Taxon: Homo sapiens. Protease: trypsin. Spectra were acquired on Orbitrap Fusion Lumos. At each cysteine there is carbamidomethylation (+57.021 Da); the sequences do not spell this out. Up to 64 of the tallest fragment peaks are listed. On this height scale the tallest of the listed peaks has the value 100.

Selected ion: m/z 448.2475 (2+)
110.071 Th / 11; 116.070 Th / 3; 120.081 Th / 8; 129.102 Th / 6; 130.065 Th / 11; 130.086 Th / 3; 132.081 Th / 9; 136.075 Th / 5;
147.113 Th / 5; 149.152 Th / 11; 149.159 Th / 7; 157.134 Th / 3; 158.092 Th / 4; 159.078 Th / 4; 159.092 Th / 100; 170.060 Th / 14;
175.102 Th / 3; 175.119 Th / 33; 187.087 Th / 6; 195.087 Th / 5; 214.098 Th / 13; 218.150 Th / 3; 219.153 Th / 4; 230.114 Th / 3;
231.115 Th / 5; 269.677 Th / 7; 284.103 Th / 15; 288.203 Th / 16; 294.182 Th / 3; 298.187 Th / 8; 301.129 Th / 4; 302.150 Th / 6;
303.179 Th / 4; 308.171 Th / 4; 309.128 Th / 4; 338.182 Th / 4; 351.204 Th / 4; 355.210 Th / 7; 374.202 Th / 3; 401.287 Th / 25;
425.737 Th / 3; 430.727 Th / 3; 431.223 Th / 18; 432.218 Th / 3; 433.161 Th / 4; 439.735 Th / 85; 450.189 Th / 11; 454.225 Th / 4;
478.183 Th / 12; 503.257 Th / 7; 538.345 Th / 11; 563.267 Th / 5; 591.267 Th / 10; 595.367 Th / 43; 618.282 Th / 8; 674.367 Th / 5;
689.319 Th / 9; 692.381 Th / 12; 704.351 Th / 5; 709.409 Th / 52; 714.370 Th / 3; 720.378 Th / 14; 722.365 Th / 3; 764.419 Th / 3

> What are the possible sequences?
WNGHLLR
Posterior probability: 0.99

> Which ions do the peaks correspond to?
110.071 = imm. H | 158.092 = y1-NH3 | 159.092 = imm. W | 175.119 = y1 | 195.087 = int GH | 269.677 = y4²⁺ | 284.103 = b2-NH3 | 288.203 = y2 | 298.187 = y5²⁺ | 301.129 = b2 | 308.171 = int GHL | 309.128 = int NGH | 355.210 = y6²⁺ | 401.287 = y3 | 439.735 = precursor-NH3²⁺ | 478.183 = b4-NH3 | 538.345 = y4 | 591.267 = b5-NH3 | 595.367 = y5 | 692.381 = y6-NH3 | 704.351 = b6-NH3 | 709.409 = y6

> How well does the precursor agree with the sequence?
A theoretical m/z of 448.2485 puts the error at -2.2 ppm.

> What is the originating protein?
Phosphatidylinositol-3-phosphatase SAC1 (SACM1L, Q9NTJ5), residues 168 to 174.

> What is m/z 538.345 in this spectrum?
That's y4 at m/z 538.345, in other words the last 4 residues (HLLR), charge 1+.

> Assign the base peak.
m/z 159.092 is labelled imm. W, which refers to the immonium ion of tryptophan.